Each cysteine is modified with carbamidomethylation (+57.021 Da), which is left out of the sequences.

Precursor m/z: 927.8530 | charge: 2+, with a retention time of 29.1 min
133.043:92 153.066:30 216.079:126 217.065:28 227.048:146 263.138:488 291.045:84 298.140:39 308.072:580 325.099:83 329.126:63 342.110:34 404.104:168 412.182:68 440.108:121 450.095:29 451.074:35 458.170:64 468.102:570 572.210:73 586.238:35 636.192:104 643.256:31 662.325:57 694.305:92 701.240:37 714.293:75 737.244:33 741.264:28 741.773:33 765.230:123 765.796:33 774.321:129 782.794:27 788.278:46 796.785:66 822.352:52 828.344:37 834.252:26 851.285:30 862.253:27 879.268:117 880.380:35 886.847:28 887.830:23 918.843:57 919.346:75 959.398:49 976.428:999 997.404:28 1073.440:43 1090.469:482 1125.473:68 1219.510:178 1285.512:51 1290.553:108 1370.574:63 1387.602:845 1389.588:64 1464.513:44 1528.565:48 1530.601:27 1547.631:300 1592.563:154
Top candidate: CM(ox)CPAENPGCRDQPF, very high
Modified residues: oxidation on M2 | Formula: C73H111N23O26S4 | Theoretical neutral mass: 1853.6953 Da | Backbone bonds with an ion: 10 of 14
Peak identities:
  263.14 y2
  662.33 y5
  822.35 y6
  976.43 y8
  1090.47 y9
  1219.51 y10
  1290.55 y11
  1387.60 y12
  694.31 y12++
  1547.63 y13
  774.32 y13++
  308.07 b2
  468.10 b3
  636.19 b5
  765.23 b6
  879.27 b7
  1464.51 b12
  1592.56 b13
  796.79 b13++
  959.40 y8-NH3
  1073.44 y9-NH3
  1370.57 y12-NH3
  1530.60 y13-NH3
  404.10 b3-CH4SO
  450.10 b3-H2O
  701.24 b6-CH4SO
  862.25 b7-NH3
  1528.57 b13-CH4SO
  788.28 b13-NH3++
  133.04 a1
  440.11 a3
  737.24 a6
  851.29 a7
  918.84 precursor-H2O++
  919.35 precursor-NH3++
  298.14 internal PAE
  329.13 internal CPA
  412.18 internal PAEN
  458.17 internal CPAE
  586.24 internal PGCRD
  714.29 internal PGCRDQ

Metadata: Organism of origin: Homo sapiens. The data were collected using HCD fragmentation.